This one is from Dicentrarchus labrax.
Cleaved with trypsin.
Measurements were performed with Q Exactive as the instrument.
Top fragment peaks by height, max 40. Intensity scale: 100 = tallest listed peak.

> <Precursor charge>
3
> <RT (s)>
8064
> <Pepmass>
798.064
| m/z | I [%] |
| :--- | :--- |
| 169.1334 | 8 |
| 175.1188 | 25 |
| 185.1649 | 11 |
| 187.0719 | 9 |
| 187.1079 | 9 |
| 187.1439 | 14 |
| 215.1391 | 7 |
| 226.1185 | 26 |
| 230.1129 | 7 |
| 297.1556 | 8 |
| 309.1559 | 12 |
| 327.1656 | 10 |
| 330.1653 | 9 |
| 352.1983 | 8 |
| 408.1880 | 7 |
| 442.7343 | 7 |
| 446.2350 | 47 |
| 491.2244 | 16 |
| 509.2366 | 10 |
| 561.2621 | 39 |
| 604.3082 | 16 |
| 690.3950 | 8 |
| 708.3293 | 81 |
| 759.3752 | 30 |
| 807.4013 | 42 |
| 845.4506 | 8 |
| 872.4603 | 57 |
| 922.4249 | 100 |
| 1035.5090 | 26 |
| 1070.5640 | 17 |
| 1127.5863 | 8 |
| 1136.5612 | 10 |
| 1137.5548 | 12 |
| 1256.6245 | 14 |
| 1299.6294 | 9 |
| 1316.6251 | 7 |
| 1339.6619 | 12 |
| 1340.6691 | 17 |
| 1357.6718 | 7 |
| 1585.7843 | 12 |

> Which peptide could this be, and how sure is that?
[Gln->pyro-Glu]-QAPQTIHLPTGETLDVFDAAER (prob. 0.99)

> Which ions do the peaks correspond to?
922.42 is y8; 708.33 is y6; 872.46 is b8; 446.24 is y4; 807.40 is y7; 561.26 is y5; 759.38 is b7; 226.12 is PQ internal; 1035.51 is y9; 175.12 is y1; 1070.56 is b10; 1340.67 is b13-18 isotope; 491.22 is b5-18; 604.31 is b6-18; 187.14 is TI-28 internal; 1256.62 is b12; 1585.78 is b15; 1137.55 is y10 isotope; 1339.66 is b13-18; 309.16 is PQT-18 internal; 327.17 is PQT internal; 1136.56 is y10; 509.24 is b5; 330.17 is TLD internal; 187.07 is GE internal; 352.20 is TIH internal; 1127.59 is b11; 297.16 is APQ internal; 690.40 is PQTIHL internal; 408.19 is b4; 1357.67 is b13; 215.14 is TI internal; 230.11 is QT internal

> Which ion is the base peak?
m/z 922.4249 is assigned as y8, that is, the last 8 residues (DVFDAAER), charge 1+.